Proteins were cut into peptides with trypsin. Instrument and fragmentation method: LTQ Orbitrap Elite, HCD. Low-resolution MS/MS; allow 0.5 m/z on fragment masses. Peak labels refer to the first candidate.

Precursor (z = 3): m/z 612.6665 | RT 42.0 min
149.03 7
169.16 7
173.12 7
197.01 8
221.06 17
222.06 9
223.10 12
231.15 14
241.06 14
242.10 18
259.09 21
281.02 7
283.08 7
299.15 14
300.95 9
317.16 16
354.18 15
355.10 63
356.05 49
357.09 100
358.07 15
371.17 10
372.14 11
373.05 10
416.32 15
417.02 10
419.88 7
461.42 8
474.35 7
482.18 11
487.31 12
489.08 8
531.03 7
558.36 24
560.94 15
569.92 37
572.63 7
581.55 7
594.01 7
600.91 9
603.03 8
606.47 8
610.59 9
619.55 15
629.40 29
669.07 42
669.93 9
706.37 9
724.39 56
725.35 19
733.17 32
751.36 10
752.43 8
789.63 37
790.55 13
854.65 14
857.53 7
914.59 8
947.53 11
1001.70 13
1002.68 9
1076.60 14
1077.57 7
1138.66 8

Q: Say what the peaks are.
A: 317.16 = y3 +GLK, 416.32 = y4 +V, 487.31 = y5 +A, 558.36 = y6 +A, 629.40 = y7 +A, 857.53 = y9 +DI, 914.59 = y10 +G, 1001.70 = y11 +S, 1138.66 = y12 +H, 569.92 = y12++, 619.55 = y13++ +V, 669.07 = y14++ +V, 733.17 = y15++ +Q, 489.08 = y15+++, 789.63 = y16++ +I, 259.09 = b2 +EE, 372.14 = b3 +I, 299.15 = y3-H2O, 560.94 = y12-H2O++, 241.06 = b2-H2O, 354.18 = b3-H2O, 482.18 = b4-H2O, 751.36 = b15-H2O++, 231.15 = a2, 1002.68 = y11 isotope

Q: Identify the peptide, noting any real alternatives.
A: EEIQVVHSGDIAAAVGLK (high)

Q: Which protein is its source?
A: Elongation factor G (fusA, B8I5N7, Ruminiclostridium cellulolyticum), residues 363 to 380.